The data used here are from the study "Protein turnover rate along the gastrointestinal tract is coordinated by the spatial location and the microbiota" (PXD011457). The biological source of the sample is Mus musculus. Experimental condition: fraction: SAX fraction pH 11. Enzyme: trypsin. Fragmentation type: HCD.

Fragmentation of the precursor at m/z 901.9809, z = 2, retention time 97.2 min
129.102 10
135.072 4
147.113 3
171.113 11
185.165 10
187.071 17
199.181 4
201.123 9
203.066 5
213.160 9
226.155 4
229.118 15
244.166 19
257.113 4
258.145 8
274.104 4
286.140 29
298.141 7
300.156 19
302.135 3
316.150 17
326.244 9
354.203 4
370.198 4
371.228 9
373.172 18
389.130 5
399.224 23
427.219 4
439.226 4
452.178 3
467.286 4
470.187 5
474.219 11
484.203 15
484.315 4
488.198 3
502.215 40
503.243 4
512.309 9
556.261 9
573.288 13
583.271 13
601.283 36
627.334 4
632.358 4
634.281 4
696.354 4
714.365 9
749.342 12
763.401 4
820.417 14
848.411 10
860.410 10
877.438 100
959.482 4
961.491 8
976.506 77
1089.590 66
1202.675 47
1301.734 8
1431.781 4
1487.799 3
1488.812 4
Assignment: SDIGEVILVGGMTRMPK [confident]
Elemental formula: C77H135N21O24S2
Calculated monoisotopic mass: 1801.9430 Da
Share of listed intensity explained: 84%
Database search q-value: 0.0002
Source protein: Stress-70 protein, mitochondrial (Hspa9, P38647)
Protein positions: 378-394
Measured neutral mass: 1801.947 Da
Residues the ladder does not order: S1-D2, T13-M15
Assigned peaks:
129.102 10 y1-H2O+
135.072 4 ?
147.113 3 y1+
171.113 11 int IG
185.165 10 int VI-CO
187.071 17 int GE
199.181 4 ?
201.123 9 int DI-CO
203.066 5 b2+
213.160 9 int VI
226.155 4 y2-H2O+
229.118 15 int DI
244.166 19 y2+
257.113 4 ?
258.145 8 ?
274.104 4 ?
286.140 29 int DIG
298.141 7 b3-H2O+
300.156 19 int IGE
302.135 3 ?
316.150 17 b3+
326.244 9 int VIL
354.203 4 ?
370.198 4 ?
371.228 9 ?
373.172 18 b4+
389.130 5 ?
399.224 23 int IGEV
427.219 4 ?
439.226 4 y8++
452.178 3 ?
467.286 4 ?
470.187 5 ?
474.219 11 a5+
484.203 15 b5-H2O+
484.315 4 ?
488.198 3 ?
502.215 40 b5+
503.243 4 ?
512.309 9 ?
556.261 9 ?
573.288 13 a6+
583.271 13 b6-H2O+
601.283 36 b6+
627.334 4 ?
632.358 4 y5+
634.281 4 ?
696.354 4 b7-H2O+
714.365 9 b7+
749.342 12 ?
763.401 4 y6+
820.417 14 y7+
848.411 10 ?
860.410 10 y8-NH3+
877.438 100 y8+
959.482 4 y9-NH3+
961.491 8 ?
976.506 77 y9+
1089.590 66 y10+
1202.675 47 y11+
1301.734 8 y12+
1431.781 4 ?
1487.799 3 y14+
1488.812 4 y14+ M+1